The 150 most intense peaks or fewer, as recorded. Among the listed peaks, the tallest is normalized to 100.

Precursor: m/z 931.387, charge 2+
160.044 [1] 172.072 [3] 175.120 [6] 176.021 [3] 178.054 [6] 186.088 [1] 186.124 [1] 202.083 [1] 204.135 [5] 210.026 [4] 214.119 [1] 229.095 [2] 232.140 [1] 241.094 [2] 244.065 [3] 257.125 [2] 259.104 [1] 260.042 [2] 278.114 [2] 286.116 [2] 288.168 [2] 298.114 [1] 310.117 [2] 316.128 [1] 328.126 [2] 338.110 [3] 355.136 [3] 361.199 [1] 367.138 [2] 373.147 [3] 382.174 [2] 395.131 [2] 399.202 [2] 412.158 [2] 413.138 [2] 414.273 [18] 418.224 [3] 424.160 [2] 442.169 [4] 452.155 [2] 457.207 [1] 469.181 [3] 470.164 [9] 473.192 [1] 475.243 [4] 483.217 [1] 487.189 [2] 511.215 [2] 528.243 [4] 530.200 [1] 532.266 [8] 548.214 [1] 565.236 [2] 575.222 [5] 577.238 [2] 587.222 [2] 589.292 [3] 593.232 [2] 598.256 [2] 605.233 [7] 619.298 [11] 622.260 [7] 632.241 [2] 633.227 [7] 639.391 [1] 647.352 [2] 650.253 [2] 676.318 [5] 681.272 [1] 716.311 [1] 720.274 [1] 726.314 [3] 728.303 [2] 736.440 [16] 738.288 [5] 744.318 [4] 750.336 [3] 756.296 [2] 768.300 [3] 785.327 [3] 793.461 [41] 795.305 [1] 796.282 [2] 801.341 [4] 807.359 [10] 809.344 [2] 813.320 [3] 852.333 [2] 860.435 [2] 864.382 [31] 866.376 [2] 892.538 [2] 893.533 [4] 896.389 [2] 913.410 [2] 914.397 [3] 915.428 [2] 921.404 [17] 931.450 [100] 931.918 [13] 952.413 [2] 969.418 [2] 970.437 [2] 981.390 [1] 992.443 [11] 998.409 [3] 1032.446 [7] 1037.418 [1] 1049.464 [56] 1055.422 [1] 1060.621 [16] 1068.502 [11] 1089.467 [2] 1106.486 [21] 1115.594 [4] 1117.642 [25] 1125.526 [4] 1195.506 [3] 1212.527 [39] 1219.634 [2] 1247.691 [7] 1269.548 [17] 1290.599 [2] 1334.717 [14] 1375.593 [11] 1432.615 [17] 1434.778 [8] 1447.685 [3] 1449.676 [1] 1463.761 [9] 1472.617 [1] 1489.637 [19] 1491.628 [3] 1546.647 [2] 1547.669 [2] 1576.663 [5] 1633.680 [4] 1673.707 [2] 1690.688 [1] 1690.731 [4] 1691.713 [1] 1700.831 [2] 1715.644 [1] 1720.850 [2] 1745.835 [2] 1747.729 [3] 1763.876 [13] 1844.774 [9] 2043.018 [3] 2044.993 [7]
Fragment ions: 175.120 = y1+ +R; 361.199 = y2+ +W; 418.224 = y3+ +G; 475.243 = y4+ +G; 532.266 = y5+ +G; 619.298 = y6+ +S; 750.336 = y7+ +M; 807.359 = y8+ +G; 864.382 = y9+ +G; 992.443 = y10+ +Q; 1049.464 = y11+ +G; 1212.527 = y12+ +Y; 1375.593 = y13+ +Y; 1432.615 = y14+ +G; 1489.637 = y15+ +G; 1576.663 = y16+ +S; 1633.680 = y17+ +G; 1747.729 = y19+ +GG; 172.072 = b2+ +(cam)-GG; 229.095 = b3+ +G; 286.116 = b4+ +G; 373.147 = b5+ +S; 487.189 = b7+ +GG; 650.253 = b8+ +Y; 813.320 = b9+ +Y; 998.409 = b11+ +GQ; 1055.422 = b12+ +G; 1032.446 = y11-NH3+; 1195.506 = y12-NH3+; 598.256 = y12-NH3++; 1472.617 = y15-NH3+; 355.136 = b5-H2O+; 412.158 = b6-H2O+; 469.181 = b7-H2O+; 632.241 = b8-H2O+; 795.305 = b9-H2O+; 852.333 = b10-H2O+; 1037.418 = b12-H2O+; 622.260 = a8+; 785.327 = a9+; 202.083 = int GGS; 259.104 = int GGGS; 278.114 = int GGY
ID: (cam)-GGGGSGGYYGQGGMSGGGWR
Estimated probability: 0.35
Other contenders: something else (0.65)
Precursor neutral mass: 1860.759 Da

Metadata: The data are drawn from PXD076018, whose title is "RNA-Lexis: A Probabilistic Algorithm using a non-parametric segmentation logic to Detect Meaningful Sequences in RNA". Taxonomy: Homo sapiens. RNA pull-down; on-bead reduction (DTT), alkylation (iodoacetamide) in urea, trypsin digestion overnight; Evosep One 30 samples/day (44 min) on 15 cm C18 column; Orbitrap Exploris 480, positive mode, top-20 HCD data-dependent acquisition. The sample was digested using trypsin. The instrument in this experiment was Orbitrap Exploris 480. The software merged each recognised isotope cluster into one peak at charge 1.